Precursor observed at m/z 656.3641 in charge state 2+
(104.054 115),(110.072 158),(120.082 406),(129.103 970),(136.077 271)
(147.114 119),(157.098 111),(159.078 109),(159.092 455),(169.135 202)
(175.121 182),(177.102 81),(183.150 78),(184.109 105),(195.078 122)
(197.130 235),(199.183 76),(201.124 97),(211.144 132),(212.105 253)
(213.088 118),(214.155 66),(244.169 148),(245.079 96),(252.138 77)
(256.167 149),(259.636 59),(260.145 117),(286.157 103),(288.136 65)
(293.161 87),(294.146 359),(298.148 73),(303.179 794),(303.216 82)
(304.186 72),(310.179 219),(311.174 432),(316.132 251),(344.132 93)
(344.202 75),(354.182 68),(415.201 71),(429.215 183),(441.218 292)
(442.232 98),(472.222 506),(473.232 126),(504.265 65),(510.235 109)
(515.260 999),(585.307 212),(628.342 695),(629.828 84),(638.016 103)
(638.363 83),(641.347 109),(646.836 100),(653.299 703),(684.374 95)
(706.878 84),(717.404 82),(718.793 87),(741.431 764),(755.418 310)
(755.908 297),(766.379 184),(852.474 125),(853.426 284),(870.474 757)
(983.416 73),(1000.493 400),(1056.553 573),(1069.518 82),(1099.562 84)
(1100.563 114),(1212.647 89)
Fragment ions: y1 +R = 175.121 | y2 +Q = 303.179 | y4 +PD = 515.260 | y5 +L = 628.342 | y6 +L = 741.431 | y7 +E = 870.474 | y8 +W = 1056.553 | y10 +GV = 1212.647 | b2 +VG = 157.098 | b3 +V = 256.167 | b6 +WEL = 684.374 | y2-17 = 286.157 | a2 = 129.103 | int LP-28 = 183.150 | int LP = 211.144 | int PD = 213.088 | int WE-28 = 288.136 | int WE = 316.132 | int VWE = 415.201 | int WEL = 429.215 | int GVWE = 472.222 | immonium W = 159.092
ID: VGVWELLPDQR, 0.99
Mods: none
Explained intensity: 48%
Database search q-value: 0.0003
From protein: Histidine kinase (C3Y92_13400, A0A4P6HLT6)
Position in protein: 360-370
Measured neutral mass: 1310.714 Da
Likely also present: NPVFSLPDMKY/2 at m/z 655.83, with b2 = 212.105 | y2 = 310.179 | b3 = 311.174 | y3 = 441.218 | y5 = 653.299 | b7 = 755.418 | y6 = 766.379 | y8 = 1000.493 | y9 = 1099.562

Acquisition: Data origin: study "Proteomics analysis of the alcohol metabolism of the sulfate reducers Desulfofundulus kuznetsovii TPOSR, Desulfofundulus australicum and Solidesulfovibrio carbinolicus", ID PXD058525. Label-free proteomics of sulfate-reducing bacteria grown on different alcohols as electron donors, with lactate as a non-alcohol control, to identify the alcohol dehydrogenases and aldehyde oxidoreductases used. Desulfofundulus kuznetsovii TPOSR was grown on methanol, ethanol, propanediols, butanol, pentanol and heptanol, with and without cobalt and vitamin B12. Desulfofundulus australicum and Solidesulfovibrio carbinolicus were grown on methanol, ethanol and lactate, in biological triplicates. Proteolysis was carried out with trypsin. Data were collected with HCD fragmentation on Orbitrap Exploris 480.